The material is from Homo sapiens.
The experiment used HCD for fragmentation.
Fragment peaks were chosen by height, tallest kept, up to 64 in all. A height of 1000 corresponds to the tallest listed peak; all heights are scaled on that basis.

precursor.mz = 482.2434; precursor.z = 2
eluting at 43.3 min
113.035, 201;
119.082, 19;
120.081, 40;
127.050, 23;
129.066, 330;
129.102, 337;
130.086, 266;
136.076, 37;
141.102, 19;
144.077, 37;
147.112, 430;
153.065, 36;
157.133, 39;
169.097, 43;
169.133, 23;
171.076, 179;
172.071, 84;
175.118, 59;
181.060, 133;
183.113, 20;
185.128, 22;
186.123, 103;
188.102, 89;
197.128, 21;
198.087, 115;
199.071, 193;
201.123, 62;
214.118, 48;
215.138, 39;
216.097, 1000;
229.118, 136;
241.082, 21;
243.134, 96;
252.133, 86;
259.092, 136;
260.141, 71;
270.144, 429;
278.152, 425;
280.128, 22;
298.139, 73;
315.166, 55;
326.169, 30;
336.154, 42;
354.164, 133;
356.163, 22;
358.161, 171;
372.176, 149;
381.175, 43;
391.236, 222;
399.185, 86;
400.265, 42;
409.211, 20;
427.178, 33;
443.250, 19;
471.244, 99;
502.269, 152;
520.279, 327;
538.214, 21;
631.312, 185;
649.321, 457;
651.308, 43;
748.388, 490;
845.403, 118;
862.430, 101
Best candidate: TNVEELMK
Conf.: near certain, 99%
Calculated mass: 962.4743 Da
Explained intensity: 75%
Cleavages seen: 7 of 7
From protein: Complement C1r subcomponent (C1R, P00736)
Residues: 524-531
Organism: Homo sapiens
Marked peaks: y1 at 147.112 | y2 at 278.152 | y3 at 391.236 | y4 at 520.279 | y5 at 649.321 | y6 at 748.388 | y7 at 862.430 | b2 at 216.097 | b3 at 315.166 | y1-H2O at 129.102 | y1-NH3 at 130.086 | y2-H2O at 260.141 | y4-H2O at 502.269 | y4-NH3 2+ at 252.133 | y5-H2O at 631.312 | y7-NH3 at 845.403 | b2-H2O at 198.087 | b2-NH3 at 199.071 | b3-NH3 at 298.139 | b4-NH3 at 427.178 | a2 at 188.102 | int(NV-CO) at 186.123 | int(VE-CO) at 201.123 | int(NV) at 214.118 | int(EL-CO) at 215.138 | int(VE) at 229.118 | int(EE-H2O) at 241.082 | int(EL) at 243.134 | int(EE) at 259.092 | int(EEL-H2O) at 354.164 | int(VEE) at 358.161 | int(EEL) at 372.176 | int(VEEL) at 471.244